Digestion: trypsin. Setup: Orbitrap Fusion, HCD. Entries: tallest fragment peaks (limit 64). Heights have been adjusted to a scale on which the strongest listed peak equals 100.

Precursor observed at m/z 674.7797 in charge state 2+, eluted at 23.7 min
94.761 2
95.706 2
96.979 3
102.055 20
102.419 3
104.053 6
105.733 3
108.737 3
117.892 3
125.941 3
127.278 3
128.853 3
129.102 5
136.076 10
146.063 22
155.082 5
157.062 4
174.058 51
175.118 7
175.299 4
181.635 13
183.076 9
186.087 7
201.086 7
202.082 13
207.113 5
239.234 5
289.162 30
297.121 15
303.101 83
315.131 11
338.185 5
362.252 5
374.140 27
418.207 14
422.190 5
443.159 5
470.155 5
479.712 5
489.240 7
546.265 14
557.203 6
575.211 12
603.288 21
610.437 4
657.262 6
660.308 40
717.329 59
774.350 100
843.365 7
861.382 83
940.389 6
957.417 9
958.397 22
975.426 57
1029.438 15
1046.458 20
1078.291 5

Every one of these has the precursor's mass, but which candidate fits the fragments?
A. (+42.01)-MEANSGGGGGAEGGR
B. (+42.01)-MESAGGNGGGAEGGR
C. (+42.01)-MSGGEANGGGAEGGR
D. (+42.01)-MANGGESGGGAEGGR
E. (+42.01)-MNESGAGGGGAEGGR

Candidate A, (+42.01)-MEANSGGGGGAEGGR.

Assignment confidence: 0.99
Ion assignments:
y1 175.12
y3 289.16
y4 418.21
y5 489.24
y6 546.27
y7 603.29
y8 660.31
y9 717.33
y10 774.35
y11 861.38
y12 975.43
y13 1046.46
b1 174.06
b2 303.10
b3 374.14
b5 575.21
y11-18 843.37
y11-18^2+ 422.19
y12-18 957.42
y12-17 958.40
y13-17 1029.44
b5-18 557.20
a1 146.06
internal EA-18 183.08
internal AN 186.09
internal EA 201.09
internal NS 202.08
internal EAN-18 297.12
internal EAN 315.13
Imm-E 102.06
Imm-M 104.05